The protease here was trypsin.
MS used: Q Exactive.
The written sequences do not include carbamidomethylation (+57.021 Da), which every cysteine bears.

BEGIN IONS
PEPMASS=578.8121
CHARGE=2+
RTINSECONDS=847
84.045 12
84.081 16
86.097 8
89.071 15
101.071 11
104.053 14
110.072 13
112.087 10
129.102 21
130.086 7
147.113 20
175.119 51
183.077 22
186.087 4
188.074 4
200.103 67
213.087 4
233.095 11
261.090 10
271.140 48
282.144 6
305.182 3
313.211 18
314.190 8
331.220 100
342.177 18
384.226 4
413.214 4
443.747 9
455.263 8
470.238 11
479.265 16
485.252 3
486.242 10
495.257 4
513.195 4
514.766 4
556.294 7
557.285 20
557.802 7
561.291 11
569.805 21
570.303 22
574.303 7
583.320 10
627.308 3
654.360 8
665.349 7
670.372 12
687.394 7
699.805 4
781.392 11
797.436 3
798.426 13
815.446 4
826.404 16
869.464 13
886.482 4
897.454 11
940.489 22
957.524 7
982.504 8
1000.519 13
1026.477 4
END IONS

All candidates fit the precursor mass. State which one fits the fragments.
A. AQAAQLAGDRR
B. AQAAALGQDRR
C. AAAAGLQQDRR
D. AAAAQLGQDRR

AQAAQLAGDRR, candidate A. Matched b and y ions by option: 17 for A, 15 for B, 9 for C and 7 for D.

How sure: secure, 99%
Annotation: 84.045 immonium Q-NH3, 86.097 immonium L/I, 101.071 immonium Q, 112.087 immonium R-NH3, 175.119 y1+, 183.077 b2-NH3+, 200.103 b2+, 271.140 b3+, 313.211 y2-H2O+, 314.190 y2-NH3+, 331.220 y2+, 342.177 b4+, 384.226 int(AAQL), 443.747 y8++, 470.238 b5+, 479.265 y9++, 485.252 y4-H2O+, 486.242 y4-NH3+, 556.294 y5-H2O+, 557.285 y5-NH3+, 569.805 precursor-H2O++, 570.303 precursor-NH3++, 574.303 y5+, 583.320 b6+, 654.360 b7+, 687.394 y6+, 797.436 y7-H2O+, 798.426 y7-NH3+, 815.446 y7+, 826.404 b9+, 869.464 y8-NH3+, 886.482 y8+, 940.489 y9-NH3+, 957.524 y9+, 982.504 b10+